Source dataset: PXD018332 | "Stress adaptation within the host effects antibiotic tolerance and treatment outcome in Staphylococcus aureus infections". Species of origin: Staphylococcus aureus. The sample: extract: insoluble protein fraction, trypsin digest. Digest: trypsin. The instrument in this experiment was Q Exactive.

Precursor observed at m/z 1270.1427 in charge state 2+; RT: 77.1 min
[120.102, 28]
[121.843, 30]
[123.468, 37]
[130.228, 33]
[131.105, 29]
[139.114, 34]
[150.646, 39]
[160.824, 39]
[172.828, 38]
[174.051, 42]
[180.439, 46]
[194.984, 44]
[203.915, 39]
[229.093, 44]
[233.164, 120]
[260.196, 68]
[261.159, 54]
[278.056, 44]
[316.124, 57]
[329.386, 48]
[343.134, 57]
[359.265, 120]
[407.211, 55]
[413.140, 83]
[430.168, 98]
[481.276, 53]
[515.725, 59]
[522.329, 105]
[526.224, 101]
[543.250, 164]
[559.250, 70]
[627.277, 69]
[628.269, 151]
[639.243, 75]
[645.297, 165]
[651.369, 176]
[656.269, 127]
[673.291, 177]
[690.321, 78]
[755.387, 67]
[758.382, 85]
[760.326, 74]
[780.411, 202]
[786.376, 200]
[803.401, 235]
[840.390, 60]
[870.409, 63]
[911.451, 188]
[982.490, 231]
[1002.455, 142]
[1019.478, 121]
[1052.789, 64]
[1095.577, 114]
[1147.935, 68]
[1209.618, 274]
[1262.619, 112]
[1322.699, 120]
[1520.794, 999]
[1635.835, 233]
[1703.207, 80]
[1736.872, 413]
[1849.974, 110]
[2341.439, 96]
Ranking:
1. FISNNNITDPTLNLAMEEYVLK	almost certain
Elemental formula: C113H179N27O37S; Calculated monoisotopic mass: 2538.2676 Da; Precursor mass error: +1.3 ppm; Share of listed intensity explained: 66%; Bond coverage: 15 of 21; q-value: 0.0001; Organism: Staphylococcus aureus; Neutral mass: 2538.271 Da
Peak annotations: int. NN 229.093 | a2 233.164 | y2 260.196 | b2 261.159 | int. SNN 316.124 | int. NNN 343.134 | y3 359.265 | int. SNNN 430.168 | y4 522.329 | b5-NH3 559.250 | y5 651.369 | b6-NH3 673.291 | b6 690.321 | y6 780.411 | b7-NH3 786.376 | b7 803.401 | y7 911.451 | y8 982.490 | b9-NH3 1002.455 | b9 1019.478 | y9 1095.577 | y10 1209.618 | y11 1322.699 | y13 1520.794 | y14 1635.835 | y15 1736.872 | y16 1849.974